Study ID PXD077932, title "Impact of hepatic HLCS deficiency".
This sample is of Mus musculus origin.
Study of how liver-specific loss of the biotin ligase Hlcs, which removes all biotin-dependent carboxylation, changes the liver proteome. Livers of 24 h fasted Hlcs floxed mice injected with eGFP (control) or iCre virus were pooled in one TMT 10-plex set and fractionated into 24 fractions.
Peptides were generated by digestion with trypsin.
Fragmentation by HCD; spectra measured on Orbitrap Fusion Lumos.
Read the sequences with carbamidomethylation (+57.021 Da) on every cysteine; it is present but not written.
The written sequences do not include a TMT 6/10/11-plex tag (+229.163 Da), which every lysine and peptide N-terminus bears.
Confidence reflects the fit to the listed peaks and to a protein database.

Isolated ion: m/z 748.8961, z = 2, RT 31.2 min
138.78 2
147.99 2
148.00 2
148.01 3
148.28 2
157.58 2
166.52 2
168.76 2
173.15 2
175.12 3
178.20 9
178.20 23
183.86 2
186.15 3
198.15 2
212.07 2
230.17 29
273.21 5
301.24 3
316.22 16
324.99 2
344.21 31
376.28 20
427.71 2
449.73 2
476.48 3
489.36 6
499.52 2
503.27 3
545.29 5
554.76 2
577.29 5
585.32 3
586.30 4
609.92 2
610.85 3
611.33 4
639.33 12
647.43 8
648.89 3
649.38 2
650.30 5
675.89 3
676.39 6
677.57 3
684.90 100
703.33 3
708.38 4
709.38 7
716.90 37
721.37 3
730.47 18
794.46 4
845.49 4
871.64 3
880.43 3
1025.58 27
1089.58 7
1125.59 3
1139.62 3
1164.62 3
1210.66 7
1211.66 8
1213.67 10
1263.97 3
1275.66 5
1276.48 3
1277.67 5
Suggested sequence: NPM[Oxidation]DM[Oxidation]GTIK (almost certain)
Molecular formula: C57[13C]8H111N13[15N]2O20S2 | Calculated monoisotopic mass: 1495.7780 Da | Mass error: -0.3 ppm | Intensity explained: 39% | Cleavages seen: 5 of 8 | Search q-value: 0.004 | Protein match: Bromodomain-containing protein 3 (Brd3, Q8K2F0) | Species: Mus musculus | Observed mass: 1495.778 Da
Interpreted peaks:
* 376.28 = y1
* 489.36 = y2
* 647.43 = y4
* 794.46 = y5
* 577.29 = y8²⁺
* 344.21 = b1
* 703.33 = b4
* 730.47 = y5-CH4SO
* 845.49 = y6-CH4SO
* 1089.58 = y8-CH4SO
* 545.29 = y8-CH4SO²⁺
* 639.33 = b4-CH4SO
* 316.22 = a1
* 716.90 = prec-CH4SO²⁺
* 230.17 = whole tag